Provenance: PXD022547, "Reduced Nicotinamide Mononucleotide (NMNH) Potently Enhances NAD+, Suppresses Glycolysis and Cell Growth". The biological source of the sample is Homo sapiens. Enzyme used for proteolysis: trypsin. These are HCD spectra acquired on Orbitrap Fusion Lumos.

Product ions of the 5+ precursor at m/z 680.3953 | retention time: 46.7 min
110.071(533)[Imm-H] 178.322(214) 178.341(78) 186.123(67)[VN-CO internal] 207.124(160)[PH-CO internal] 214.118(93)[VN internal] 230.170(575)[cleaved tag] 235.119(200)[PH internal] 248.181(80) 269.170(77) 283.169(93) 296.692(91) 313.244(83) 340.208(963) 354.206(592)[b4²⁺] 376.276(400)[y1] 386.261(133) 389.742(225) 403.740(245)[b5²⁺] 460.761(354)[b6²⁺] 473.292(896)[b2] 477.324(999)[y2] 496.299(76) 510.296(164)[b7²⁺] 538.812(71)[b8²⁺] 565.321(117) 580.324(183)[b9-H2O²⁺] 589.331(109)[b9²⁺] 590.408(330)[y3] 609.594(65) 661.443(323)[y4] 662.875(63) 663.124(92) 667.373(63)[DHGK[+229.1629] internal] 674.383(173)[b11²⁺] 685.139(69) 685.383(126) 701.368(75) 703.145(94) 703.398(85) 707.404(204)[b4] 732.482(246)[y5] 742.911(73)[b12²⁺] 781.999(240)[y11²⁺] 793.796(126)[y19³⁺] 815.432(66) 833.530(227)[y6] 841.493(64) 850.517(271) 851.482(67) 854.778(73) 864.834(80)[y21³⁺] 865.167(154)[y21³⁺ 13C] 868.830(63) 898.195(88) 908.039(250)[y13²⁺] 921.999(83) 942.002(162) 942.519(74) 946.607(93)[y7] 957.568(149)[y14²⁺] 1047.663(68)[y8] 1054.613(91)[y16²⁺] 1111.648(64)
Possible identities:
#1 DK[+229.1629]PHVNVGTIGHVDHGK[+229.1629]TTLTAAITK[+229.1629]: 0.99
PTMs: a TMT 6/10/11-plex tag on K2, a TMT 6/10/11-plex tag on K17 and a TMT 6/10/11-plex tag on K26; Elemental formula: C142[13C]12H256N39[15N]3O43; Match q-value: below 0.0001; Source protein: Elongation factor Tu, mitochondrial (TUFM, P49411); Protein positions: 57-82; Species: Homo sapiens; Measured neutral mass: 3396.940 Da; Residues whose order the peaks leave open: D1-K2, P3-H4, D14-H15, G16-T18